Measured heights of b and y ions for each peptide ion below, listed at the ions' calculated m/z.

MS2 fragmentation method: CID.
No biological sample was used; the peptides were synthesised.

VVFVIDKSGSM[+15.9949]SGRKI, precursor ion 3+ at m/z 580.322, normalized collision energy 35
199.144 4 b2
346.213 5 b3
445.281 3 b4
516.790 2 b10(2+)
533.787 4 y10(2+)
558.365 2 b5
591.301 8 y11(2+)
647.843 33 y12(2+)
673.392 1 b6
697.377 21 y13(2+)
740.385 6 b14(2+)
770.911 100 y14(2+)
804.432 9 b15(2+)
820.445 4 y15(2+)

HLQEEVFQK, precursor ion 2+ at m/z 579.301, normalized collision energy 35
251.150 58 b2
275.171 5 y2
368.685 2 b6(2+)
379.209 4 b3
422.240 23 y3
442.219 1 b7(2+)
508.251 9 b4
510.772 4 y8(2+)
521.308 19 y4
637.294 16 b5
650.351 11 y5
736.362 44 b6
779.393 24 y6
883.431 27 b7
907.452 100 y7
1011.489 33 b8
1020.536 30 y8

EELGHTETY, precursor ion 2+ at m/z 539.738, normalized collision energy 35
182.081 75 y1
259.092 10 b2
283.129 100 y2
283.632 10 b5(2+)
354.153 15 y6(2+)
372.177 3 b3
410.695 18 y7(2+)
449.201 16 b8(2+)
513.219 37 y4
566.257 6 b5
650.278 3 y5
667.305 1 b6
707.299 36 y6
796.347 31 b7
820.384 28 y7
897.395 36 b8

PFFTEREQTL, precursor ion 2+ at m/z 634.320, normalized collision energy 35
233.150 15 y2
245.128 49 b2
361.208 3 y3
392.197 22 b3
454.219 5 b7(2+)
493.245 10 b4
512.259 10 y8(2+)
518.248 47 b8(2+)
568.772 84 b9(2+)
585.793 8 y9(2+)
622.287 9 b5
646.352 19 y5
775.394 16 y6
778.388 11 b6
876.442 45 y7
907.431 16 b7
1023.511 100 y8
1035.489 41 b8
1136.537 2 b9
1170.579 12 y9

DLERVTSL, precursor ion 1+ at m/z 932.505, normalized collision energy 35
358.161 2 b3
514.262 12 b4
575.351 23 y5
613.330 3 b5
704.394 11 y6
714.378 3 b6
801.410 7 b7
817.478 100 y7

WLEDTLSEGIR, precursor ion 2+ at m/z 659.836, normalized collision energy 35
288.203 11 y2
300.171 28 b2
337.695 5 y6(2+)
345.224 38 y3
388.219 6 y7(2+)
429.213 47 b3
445.733 17 y8(2+)
474.267 23 y4
510.254 12 y9(2+)
544.240 28 b4
561.299 59 y5
566.796 23 y10(2+)
645.288 70 b5
674.383 34 y6
758.372 22 b6
775.431 31 y7
845.404 12 b7
890.458 44 y8
974.447 9 b8
1019.500 100 y9
1031.468 5 b9
1132.584 11 y10
1144.552 16 b10

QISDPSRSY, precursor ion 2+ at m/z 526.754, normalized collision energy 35
182.081 6 y1
242.150 7 b2
269.113 14 y2
305.153 16 y5(2+)
329.182 2 b3
362.667 7 y6(2+)
406.183 10 y7(2+)
425.214 4 y3
436.217 5 b8(2+)
444.209 8 b4
512.246 4 y4
609.299 100 y5
724.326 10 y6
784.395 2 b7
811.358 30 y7
871.427 2 b8

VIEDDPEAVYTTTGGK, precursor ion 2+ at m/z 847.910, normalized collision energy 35
261.156 2 y3
342.202 10 b3
362.203 4 y4
413.719 2 y8(2+)
457.229 5 b4
463.251 7 y5
562.285 5 y11(2+)
564.299 23 y6
572.256 29 b5
619.799 2 y12(2+)
669.309 1 b6
727.362 83 y7
741.833 27 y14(2+)
798.352 13 b7
826.430 27 y8
869.389 13 b8
897.468 16 y9
968.457 39 b9
1026.510 6 y10
1123.563 100 y11
1131.520 12 b10
1232.568 4 b11
1238.590 18 y12
1333.616 2 b12
1353.617 22 y13
1434.663 2 b13
1482.659 24 y14

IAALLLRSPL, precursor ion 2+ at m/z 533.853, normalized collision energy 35
185.128 15 b2
229.155 33 y2
256.166 23 b3
316.187 43 y3
349.732 2 y6(2+)
369.250 39 b4
376.263 1 b7(2+)
406.274 2 y7(2+)
419.779 4 b8(2+)
441.792 15 y8(2+)
468.305 15 b9(2+)
472.288 54 y4
477.311 5 y9(2+)
482.334 73 b5
585.372 100 y5
595.418 35 b6
698.456 80 y6
751.519 60 b7
811.540 17 y7
838.551 70 b8
882.577 26 y8
935.604 1 b9
953.614 5 y9

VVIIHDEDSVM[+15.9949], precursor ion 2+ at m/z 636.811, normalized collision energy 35
199.144 4 b2
265.122 10 y2
312.228 4 b3
352.154 7 y3
425.312 2 b4
467.181 5 y4
504.753 3 b9(2+)
537.742 11 y9(2+)
554.288 4 b10(2+)
562.371 6 b5
596.223 3 y5
677.398 3 b6
711.250 4 y6
806.441 13 b7
848.309 8 y7
921.468 23 b8
961.393 10 y8
1008.500 24 b9
1074.477 23 y9
1107.568 100 b10

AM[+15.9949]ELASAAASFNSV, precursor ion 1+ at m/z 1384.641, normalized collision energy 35
461.206 2 b4
532.244 4 b5
553.262 1 y5
619.276 6 b6
624.299 2 y6
690.313 11 b7
695.336 23 y7
761.350 31 b8
766.373 14 y8
832.387 42 b9
853.405 25 y9
919.419 35 b10
924.442 11 y10
1037.526 6 y11
1066.487 29 b11
1166.569 9 y12
1180.530 58 b12
1267.562 100 b13
1313.604 4 y13

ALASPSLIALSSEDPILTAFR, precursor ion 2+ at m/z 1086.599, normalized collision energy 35
322.187 3 y2
343.198 1 b4
393.224 7 y3
494.272 21 y4
527.282 3 b6
607.356 21 y5
640.366 12 b7
710.378 1 y13(2+)
720.440 3 y6
753.451 22 b8
766.920 4 y14(2+)
817.493 75 y7
823.462 3 y15(2+)
824.488 21 b9
866.978 9 y16(2+)
915.504 38 y17(2+)
932.520 43 y8
937.572 26 b10
959.020 31 y18(2+)
994.539 10 y19(2+)
1024.604 25 b11
1051.081 7 y20(2+)
1061.563 40 y9
1111.636 9 b12
1148.595 60 y10
1235.627 100 y11
1240.678 18 b13
1348.711 41 y12
1355.705 37 b14
1419.748 74 y13
1452.758 4 b15
1532.832 26 y14
1565.842 13 b16
1678.926 16 b17
1732.948 3 y16
1779.974 13 b18
1830.001 12 y17
1851.011 1 b19
1998.079 12 b20

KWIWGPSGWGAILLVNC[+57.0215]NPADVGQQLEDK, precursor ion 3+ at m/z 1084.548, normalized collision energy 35
384.713 1 b6(2+)
391.182 4 y3
409.206 2 y7(2+)
428.266 3 b3
456.740 2 b8(2+)
458.740 1 y8(2+)
504.266 9 y4
551.772 1 y10(2+)
600.299 11 y11(2+)
613.809 4 b11(2+)
614.345 11 b4
632.325 7 y5
657.320 5 y12(2+)
670.351 3 b12(2+)
671.366 8 b5
726.893 5 b13(2+)
737.336 6 y13(2+)
760.384 5 y6
768.419 2 b6
783.435 13 b14(2+)
794.357 9 y14(2+)
817.405 100 y7
832.969 11 b15(2+)
843.891 5 y15(2+)
855.451 5 b7
889.991 10 b16(2+)
900.433 11 y16(2+)
912.473 9 b8
916.473 31 y8
956.975 8 y17(2+)
970.006 37 b17(2+)
1013.517 15 y18(2+)
1027.027 31 b18(2+)
1031.500 29 y9
1049.036 25 y19(2+)
1075.554 6 b19(2+)
1098.552 8 b9
1102.537 7 y10
1111.072 6 b20(2+)
1155.573 6 b10
1168.586 28 b21(2+)
1170.586 8 y21(2+)
1199.590 56 y11
1218.120 44 b22(2+)
1226.611 9 b11
1242.613 3 y23(2+)
1246.631 14 b23(2+)
1310.660 12 b24(2+)
1313.633 27 y12
1319.650 11 y25(2+)
1339.695 18 b12
1374.689 13 b25(2+)
1431.231 3 b26(2+)
1452.779 12 b13
1469.232 4 y27(2+)
1473.664 8 y13
1495.753 16 b27(2+)
1553.266 3 b28(2+)
1562.271 2 y28(2+)
1565.863 6 b14
1587.707 20 y14
1664.931 12 b15
1686.775 5 y15
1778.974 3 b16
1799.859 2 y16
1912.943 1 y17
1939.005 1 b17